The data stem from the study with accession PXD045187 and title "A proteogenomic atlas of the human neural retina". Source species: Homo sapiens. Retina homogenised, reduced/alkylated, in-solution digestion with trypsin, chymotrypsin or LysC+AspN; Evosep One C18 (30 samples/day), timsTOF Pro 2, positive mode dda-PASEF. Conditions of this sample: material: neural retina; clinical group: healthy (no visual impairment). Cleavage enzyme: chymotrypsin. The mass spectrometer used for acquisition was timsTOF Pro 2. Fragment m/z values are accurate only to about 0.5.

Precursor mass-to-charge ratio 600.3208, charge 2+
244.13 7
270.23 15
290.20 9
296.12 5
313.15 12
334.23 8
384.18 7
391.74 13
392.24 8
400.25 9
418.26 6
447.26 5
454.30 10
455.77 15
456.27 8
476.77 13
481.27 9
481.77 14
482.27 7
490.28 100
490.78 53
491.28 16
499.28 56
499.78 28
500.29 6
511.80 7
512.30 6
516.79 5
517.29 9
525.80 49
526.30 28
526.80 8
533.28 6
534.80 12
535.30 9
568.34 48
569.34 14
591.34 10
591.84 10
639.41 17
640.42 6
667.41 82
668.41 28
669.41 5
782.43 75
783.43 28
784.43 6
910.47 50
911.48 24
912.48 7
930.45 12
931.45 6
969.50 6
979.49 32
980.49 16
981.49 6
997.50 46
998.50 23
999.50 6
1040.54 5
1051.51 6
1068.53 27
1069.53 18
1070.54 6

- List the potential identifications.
  RLPSNVDQSAL, probability 99%

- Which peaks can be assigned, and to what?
  b6 (667.41) | b7 (782.43) | b9 2+ (499.28) | b8 (910.47) | b5 (568.34) | b9 (997.50) | b9-H2O (979.49) | b7 isotope (783.43) | b6 isotope (668.41) | b10 (1068.53) | b8 isotope (911.48) | b9 isotope (998.50) | b10 isotope (1069.53) | a6 (639.41) | b2 (270.23) | b8 2+ (455.77) | b5 isotope (569.34) | b7 2+ (391.74) | y9 (930.45) | b10 2+ (534.80) | b4 (454.30) | precursor-H2O 2+ (591.34) | y4-H2O (400.25) | y3 (290.20) | b6 2+ (334.23) | y5 (533.28) | a9 (969.50) | b10-NH3 (1051.51) | y9 isotope (931.45) | y4 (418.26) | a10 (1040.54)

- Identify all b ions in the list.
  b2, b4, b5, b6, b7, b8, b9 and b10.

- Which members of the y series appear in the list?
  y3, y4, y5 and y9.

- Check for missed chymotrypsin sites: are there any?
  None present.